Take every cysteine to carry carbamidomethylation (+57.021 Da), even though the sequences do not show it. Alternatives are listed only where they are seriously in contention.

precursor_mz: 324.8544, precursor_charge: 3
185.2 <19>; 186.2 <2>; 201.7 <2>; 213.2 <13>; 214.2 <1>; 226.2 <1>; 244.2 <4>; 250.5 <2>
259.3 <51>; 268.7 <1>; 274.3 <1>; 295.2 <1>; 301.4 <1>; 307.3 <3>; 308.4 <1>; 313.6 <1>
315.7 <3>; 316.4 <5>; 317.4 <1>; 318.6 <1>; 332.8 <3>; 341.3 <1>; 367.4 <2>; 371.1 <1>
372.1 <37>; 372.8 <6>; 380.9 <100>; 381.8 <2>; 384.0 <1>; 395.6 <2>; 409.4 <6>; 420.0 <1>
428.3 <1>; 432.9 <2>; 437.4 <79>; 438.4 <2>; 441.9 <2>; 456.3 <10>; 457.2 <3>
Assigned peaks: y3^2+ +KVR 201.7, y4^2+ +D 259.3, y6^2+ +QD 380.9, y7^2+ +L 437.4, b2 +VL 213.2, b4 +QD 456.3, a2 185.2, b4 isotope 457.2
Interpretation: VLQDDKVR (confidence 0.99)
Elemental formula: C41H73N13O14
Calculated mass: 971.5400 Da
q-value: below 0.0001
Neutral mass: 971.541 Da
Residues the ladder does not order: Q3-D4, K6-R8

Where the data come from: The sample originates from Magallana gigas. Recorded for this sample: material: gill mitochondria; extract: phosphoprotein-enriched mitochondrial proteins. The digestion used trypsin. Fragments were measured at unit resolution, so match them within 0.5 m/z.